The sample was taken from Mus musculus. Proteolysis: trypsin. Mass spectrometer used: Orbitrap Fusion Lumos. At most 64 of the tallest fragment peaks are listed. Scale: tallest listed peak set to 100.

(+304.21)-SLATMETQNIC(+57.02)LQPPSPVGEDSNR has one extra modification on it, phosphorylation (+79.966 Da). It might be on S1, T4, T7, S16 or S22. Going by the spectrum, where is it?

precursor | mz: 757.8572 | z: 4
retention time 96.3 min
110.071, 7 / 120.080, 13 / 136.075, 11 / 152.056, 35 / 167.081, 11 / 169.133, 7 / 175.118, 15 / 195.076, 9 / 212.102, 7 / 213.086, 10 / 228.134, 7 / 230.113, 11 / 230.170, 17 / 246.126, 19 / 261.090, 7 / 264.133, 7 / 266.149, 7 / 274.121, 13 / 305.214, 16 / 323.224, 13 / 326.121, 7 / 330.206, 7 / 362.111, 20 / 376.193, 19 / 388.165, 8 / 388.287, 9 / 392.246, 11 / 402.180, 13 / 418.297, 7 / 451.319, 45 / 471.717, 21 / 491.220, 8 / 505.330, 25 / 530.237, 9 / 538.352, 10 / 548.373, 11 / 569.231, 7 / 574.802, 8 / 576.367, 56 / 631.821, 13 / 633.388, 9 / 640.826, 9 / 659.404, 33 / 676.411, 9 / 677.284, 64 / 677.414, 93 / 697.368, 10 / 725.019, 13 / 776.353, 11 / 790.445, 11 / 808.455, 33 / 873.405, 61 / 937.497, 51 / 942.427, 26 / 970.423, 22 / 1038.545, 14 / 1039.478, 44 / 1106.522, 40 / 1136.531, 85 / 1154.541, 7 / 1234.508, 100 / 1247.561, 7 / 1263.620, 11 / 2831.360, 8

On the basis of y3 at 376.193, y6 at 677.284 and y8 at 873.405, the site that fits is S16, not S22. y10++ at 569.231, b7 at 1038.545 and y11 at 1234.508 can be explained by S16 but not by T7. The signal assigned to b4 at 677.414, b6 at 937.497 and y11 at 1234.508 is compatible with S16 and not with T4. The site of modification is S16; the peptide is (+304.21)-SLATMETQNIC(+57.02)LQPPS(+79.97)PVGEDSNR.

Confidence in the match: 99%
Fragment matches: 175.118 = y1, 376.193 = y3, 491.220 = y4, 677.284 = y6, 776.353 = y7, 873.405 = y8, 569.231 = y10++, 1234.508 = y11, 392.246 = b1, 505.330 = b2, 576.367 = b3, 677.414 = b4, 808.455 = b5, 937.497 = b6, 1038.545 = b7, 942.427 = y9-H3PO4, 471.717 = y9-H3PO4++, 1039.478 = y10-H3PO4, 1136.531 = y11-H3PO4, 659.404 = b4-H2O, 790.445 = b5-H2O, 1263.620 = b9-NH3, 548.373 = a3, 212.102 = int. TQ-H2O, 228.134 = int. NI, 230.113 = int. TQ, 246.126 = int. IC(+57.02)-CO, 261.090 = int. ME, 274.121 = int. IC(+57.02), 362.111 = int. PPS(+79.97), 388.165 = int. NIC(+57.02), 402.180 = int. C(+57.02)LQ, 305.214 = whole tag